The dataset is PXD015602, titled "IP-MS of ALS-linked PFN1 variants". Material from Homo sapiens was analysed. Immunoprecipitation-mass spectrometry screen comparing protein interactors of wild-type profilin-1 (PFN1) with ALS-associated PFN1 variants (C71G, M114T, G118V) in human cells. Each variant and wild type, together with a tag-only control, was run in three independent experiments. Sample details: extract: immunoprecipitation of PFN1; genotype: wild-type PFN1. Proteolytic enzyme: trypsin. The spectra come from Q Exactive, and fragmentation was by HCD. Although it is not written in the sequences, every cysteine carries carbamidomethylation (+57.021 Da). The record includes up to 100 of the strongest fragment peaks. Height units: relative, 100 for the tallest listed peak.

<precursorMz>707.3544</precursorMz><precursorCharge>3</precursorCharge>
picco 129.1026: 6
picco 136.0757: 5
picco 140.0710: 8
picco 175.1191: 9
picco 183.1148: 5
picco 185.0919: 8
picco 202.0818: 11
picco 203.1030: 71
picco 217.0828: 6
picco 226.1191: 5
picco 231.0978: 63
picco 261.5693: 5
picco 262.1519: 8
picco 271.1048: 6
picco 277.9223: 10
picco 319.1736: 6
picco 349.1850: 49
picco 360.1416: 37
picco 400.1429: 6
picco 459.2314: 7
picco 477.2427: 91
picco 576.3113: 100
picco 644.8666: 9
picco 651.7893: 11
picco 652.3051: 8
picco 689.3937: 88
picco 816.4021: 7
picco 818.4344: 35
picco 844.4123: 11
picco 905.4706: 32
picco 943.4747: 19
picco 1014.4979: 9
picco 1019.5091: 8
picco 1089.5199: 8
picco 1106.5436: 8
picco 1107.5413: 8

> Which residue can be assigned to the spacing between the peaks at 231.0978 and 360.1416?
The step is 129.0438; glutamate (E) has residue mass 129.0426 and matches it.

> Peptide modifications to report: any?
No, none to report.

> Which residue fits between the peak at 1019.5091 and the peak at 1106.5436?
The peaks are 87.0345 apart, matching serine (S) with residue mass 87.0320.

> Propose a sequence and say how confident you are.
TEELNKEVASNSELVQSSR
Estimated confidence: 0.99

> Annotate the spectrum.
* 175.1191 = y1+
* 262.1519 = y2+
* 349.1850 = y3+
* 477.2427 = y4+
* 576.3113 = y5+
* 689.3937 = y6+
* 818.4344 = y7+
* 905.4706 = y8+
* 1019.5091 = y9+
* 1106.5436 = y10+
* 231.0978 = b2+
* 360.1416 = b3+
* 844.4123 = b7+
* 943.4747 = b8+
* 459.2314 = y4-H2O+
* 1089.5199 = y10-NH3+
* 203.1030 = a2+
* 202.0818 = SN internal
* 217.0828 = SE internal
* 1107.5413 = y10+ M+1

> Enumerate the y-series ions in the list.
y1, y2, y3, y4, y5, y6, y7, y8, y9 and y10.